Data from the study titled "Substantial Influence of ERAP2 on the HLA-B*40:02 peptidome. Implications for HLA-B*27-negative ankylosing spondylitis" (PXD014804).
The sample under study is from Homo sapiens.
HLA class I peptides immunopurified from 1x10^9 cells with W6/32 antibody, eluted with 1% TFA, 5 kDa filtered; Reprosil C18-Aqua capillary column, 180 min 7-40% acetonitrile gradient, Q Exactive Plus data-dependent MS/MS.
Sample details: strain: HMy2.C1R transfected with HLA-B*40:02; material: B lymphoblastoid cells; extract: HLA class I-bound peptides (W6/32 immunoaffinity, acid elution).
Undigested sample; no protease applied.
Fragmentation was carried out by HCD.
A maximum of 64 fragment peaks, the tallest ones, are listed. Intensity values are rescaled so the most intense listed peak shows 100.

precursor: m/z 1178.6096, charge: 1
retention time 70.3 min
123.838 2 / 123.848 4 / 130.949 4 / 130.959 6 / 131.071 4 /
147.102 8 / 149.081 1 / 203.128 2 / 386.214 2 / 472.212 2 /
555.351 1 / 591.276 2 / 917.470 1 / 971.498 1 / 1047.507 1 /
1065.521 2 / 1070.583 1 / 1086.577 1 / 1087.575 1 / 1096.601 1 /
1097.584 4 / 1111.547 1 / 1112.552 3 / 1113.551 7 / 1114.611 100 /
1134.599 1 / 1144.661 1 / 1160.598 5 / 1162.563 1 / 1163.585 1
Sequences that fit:
1. REGETM[+15.9949]ILTL: tentative, 60%
Observed mass: 1177.602 Da
Marked peaks: b4 472.212, b9 1047.507, prec-CH4SO 1114.611, prec-H2O 1160.598